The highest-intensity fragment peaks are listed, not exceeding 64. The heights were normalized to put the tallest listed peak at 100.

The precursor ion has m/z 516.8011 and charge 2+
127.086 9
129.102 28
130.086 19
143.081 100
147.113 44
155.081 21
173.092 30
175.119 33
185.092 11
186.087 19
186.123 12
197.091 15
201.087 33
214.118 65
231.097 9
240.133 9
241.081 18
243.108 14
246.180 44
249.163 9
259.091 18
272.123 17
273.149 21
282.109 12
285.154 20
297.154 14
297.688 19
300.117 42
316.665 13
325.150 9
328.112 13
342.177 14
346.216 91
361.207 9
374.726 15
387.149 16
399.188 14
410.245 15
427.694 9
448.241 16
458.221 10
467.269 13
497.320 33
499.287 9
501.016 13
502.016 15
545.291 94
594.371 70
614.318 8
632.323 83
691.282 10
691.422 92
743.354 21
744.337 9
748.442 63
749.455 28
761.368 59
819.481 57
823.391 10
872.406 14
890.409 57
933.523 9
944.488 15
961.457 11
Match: VNAGPPPPKR, 0.99
Chemical formula: C46H77N15O12 | Calculated mass: 1031.5876 Da | Explained intensity: 38% | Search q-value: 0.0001 | Neutral mass: 1031.588 Da | Order taken from the database: P7-K9
Explained peaks:
y6	691.422
y6++	346.216
y5	594.371
b2	214.118
y7	748.442
y8	819.481
y4	497.320
y1	175.119
b3	285.154
y5++	297.688
y7++	374.726
b2-NH3	197.091
y8++	410.245
NAG internal	243.108
b4	342.177
y9++	467.269
a2	186.123
b4-NH3	325.150
y9	933.523
Likely co-fragmented peptide: AAEESPSDVK/2 at m/z 516.75, with b2 143.081, y1 147.113, y2 246.180, b3 272.123, y3 361.207, y4 448.241, y5 545.291, y6 632.323, y7 761.368, y8 890.409

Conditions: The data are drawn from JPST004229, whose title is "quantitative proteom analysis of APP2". Origin (species): Arabidopsis thaliana. The proteins were cleaved with trypsin. The instrument in this experiment was Orbitrap Exploris 480; ions were fragmented by HCD.